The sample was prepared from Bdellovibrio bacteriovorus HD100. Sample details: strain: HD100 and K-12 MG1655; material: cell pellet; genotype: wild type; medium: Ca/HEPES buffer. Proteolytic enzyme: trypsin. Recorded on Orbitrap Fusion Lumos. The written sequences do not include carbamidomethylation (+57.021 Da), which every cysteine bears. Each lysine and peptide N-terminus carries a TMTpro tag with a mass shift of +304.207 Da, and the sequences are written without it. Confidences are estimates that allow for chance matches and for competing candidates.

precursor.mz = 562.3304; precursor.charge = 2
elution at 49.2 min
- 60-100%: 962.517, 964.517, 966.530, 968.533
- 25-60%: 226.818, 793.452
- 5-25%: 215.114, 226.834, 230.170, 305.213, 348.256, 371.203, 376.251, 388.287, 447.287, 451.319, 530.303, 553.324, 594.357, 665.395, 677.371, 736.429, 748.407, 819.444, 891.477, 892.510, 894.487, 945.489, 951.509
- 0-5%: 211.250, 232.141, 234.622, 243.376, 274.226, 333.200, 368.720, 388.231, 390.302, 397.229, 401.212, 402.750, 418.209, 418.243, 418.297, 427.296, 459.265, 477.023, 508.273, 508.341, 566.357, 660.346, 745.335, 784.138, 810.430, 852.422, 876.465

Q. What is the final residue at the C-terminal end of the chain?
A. R = arginine.

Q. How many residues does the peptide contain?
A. The peptide is 9 residues long.

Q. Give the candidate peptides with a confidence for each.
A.
- AAFAAGVGR, 99%

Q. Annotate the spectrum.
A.
215.114 → y2-NH3+
232.141 → y2+
305.213 → whole tag
348.256 → a1+
371.203 → y4-NH3+
376.251 → b1+
388.231 → y4+
447.287 → b2+
459.265 → y5+
530.303 → y6+
553.324 → p-H2O++
566.357 → a3+
594.357 → b3+
660.346 → y7-NH3+
665.395 → b4+
677.371 → y7+
736.429 → b5+
748.407 → y8+
793.452 → b6+
892.510 → b7+

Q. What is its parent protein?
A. D,D-heptose 1,7-bisphosphate phosphatase (hisB, Q6MJ42), residues 280 to 288.